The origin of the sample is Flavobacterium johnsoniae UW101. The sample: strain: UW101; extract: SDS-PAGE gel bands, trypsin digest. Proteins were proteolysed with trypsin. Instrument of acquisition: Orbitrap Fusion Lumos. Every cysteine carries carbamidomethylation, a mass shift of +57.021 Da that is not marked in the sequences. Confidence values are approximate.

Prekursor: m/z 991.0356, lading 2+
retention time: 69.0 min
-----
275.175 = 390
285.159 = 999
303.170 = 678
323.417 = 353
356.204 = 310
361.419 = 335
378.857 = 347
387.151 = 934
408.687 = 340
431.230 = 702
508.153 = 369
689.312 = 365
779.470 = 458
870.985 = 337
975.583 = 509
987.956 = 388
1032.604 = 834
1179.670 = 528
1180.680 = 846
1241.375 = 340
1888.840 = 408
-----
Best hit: (ac)-IFQEEIFGPVLAVTTFK
Certainty: about even, 40%
Close rivals: other (about even, 60%)
Observed mass: 1980.057 Da
Fragment annotation: 779.470 = y7 | 975.583 = y9 | 1032.604 = y10 | 1179.670 = y11 | 303.170 = b2 | 431.230 = b3 | 689.312 = b5 | 285.159 = b2-H2O | 275.175 = a2 | 387.151 = int. QEE